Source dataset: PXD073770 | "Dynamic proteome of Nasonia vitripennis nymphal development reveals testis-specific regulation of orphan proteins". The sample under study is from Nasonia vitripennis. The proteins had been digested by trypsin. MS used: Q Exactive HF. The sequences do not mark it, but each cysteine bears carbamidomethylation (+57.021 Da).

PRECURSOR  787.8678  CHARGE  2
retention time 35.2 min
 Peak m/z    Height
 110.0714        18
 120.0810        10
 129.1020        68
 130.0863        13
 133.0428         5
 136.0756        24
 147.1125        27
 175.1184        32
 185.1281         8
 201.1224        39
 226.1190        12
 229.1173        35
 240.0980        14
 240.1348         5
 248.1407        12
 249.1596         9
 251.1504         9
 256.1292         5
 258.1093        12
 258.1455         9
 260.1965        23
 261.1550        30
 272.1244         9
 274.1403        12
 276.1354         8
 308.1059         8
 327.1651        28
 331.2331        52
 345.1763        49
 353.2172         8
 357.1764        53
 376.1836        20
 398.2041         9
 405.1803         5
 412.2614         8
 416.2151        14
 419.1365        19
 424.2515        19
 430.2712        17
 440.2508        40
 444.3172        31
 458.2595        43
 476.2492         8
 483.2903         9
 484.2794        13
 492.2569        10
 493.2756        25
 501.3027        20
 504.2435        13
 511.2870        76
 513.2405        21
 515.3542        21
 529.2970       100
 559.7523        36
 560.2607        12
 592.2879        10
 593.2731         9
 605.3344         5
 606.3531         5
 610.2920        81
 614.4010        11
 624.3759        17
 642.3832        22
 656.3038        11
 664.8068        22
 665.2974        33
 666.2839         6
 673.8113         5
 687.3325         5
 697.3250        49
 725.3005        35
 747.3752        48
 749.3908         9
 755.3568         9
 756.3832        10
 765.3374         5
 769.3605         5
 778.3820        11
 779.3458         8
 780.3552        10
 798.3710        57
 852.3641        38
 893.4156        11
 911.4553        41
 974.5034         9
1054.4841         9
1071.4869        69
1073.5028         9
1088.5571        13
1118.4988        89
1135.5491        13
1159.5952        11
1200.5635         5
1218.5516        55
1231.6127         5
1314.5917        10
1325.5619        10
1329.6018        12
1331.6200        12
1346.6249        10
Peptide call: VEQFCLTSPHDNK 0.99
PTMs: only the fixed ones; Chemical formula: C67H103N19O23S; Calculated monoisotopic mass: 1573.7195 Da; Precursor error: +1.0 ppm; Share of listed intensity explained: 38%; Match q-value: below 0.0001; Observed mass: 1573.721 Da; Order not shown by the fragments: V1-E2
Peak assignments:
147.1125 y1
261.1550 y2
376.1836 y3
513.2405 y4
610.2920 y5
697.3250 y6
798.3710 y7
911.4553 y8
1071.4869 y9
1218.5516 y10
1346.6249 y11
673.8113 y11++
229.1173 b2
357.1764 b3
504.2435 b4
129.1020 y1-H2O
130.0863 y1-NH3
592.2879 y5-H2O
593.2731 y5-NH3
780.3552 y7-H2O
664.8068 y11-H2O++
665.2974 y11-NH3++
201.1224 a2
476.2492 a4
779.3458 p-NH3++
110.0714 imm. H
120.0810 imm. F
133.0428 imm. C(cam)